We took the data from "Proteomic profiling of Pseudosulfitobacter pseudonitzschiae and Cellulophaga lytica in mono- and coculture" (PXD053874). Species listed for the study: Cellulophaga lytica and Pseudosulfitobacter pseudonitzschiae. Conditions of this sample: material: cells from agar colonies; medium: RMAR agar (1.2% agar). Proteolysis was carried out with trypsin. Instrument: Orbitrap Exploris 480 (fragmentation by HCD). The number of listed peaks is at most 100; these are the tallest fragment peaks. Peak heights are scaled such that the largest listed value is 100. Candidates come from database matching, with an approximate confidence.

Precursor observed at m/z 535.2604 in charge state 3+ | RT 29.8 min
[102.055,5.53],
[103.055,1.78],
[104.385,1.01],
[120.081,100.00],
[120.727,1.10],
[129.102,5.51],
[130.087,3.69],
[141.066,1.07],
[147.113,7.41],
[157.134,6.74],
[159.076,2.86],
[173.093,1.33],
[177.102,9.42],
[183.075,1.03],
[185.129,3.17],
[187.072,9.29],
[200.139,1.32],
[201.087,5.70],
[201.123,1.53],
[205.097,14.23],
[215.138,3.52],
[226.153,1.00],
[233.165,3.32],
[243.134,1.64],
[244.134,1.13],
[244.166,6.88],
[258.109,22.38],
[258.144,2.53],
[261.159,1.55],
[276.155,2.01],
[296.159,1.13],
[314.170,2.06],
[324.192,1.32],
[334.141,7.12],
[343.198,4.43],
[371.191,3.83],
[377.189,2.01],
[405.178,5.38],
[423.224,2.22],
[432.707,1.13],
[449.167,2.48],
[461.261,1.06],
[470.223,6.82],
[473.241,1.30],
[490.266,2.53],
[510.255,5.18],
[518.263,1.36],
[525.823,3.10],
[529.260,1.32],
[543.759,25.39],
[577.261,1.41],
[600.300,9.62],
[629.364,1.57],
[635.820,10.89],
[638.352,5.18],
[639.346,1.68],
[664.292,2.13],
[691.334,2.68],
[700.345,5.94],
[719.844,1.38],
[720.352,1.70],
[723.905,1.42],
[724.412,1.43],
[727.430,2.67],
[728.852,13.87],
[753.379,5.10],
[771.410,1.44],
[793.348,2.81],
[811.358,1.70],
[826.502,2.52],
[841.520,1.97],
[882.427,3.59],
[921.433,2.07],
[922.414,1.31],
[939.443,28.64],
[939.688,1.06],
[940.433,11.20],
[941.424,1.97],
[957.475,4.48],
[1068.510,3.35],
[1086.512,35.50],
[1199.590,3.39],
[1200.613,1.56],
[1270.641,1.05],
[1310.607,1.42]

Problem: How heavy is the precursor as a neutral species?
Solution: 1602.759 Da, obtained as 3 × (m/z − 1.00728).

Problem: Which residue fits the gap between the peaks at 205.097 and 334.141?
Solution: The spacing of 129.044 matches glutamate (E), whose residue mass is 129.043.

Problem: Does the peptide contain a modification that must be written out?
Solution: Nope.

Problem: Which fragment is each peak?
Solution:
y1 147.11
y2 276.16
y3 423.22
y4 510.26
y5 638.35
y6 753.38
y6^2 377.19
y7 882.43
y8 939.44
y8^2 470.22
y9 1086.51
y9^2 543.76
y10 1199.59
y10^2 600.30
y11 1270.64
y11^2 635.82
y12^2 700.35
y13^2 728.85
b2 205.10
b3 334.14
b4 405.18
b5 518.26
y1-H2O 129.10
y1-NH3 130.09
y2-H2O 258.14
y7-H2O^2 432.71
y8-H2O 921.43
y8-NH3 922.41
y9-H2O 1068.51
y12-H2O^2 691.33
y13-H2O^2 719.84
b12-H2O 1310.61
a2 177.10
a5 490.27
prec-H2O^3 529.26
int. AI-CO 157.13
int. GE-CO 159.08
int. EA-CO 173.09
int. EA-H2O 183.08
int. AI 185.13
int. GE 187.07
int. EA 201.09
int. IF-CO 233.17
int. GEA 258.11
int. IF 261.16
int. EAI-H2O 296.16
int. EAI 314.17
int. GEAI 371.19
int. FGED 449.17
E immonium 102.06
F immonium 120.08
y13-H2O^2 13C 720.35

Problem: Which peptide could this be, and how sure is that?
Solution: FGEAIFGEDKSFEK
Probability correct: 99%
Competing matches: none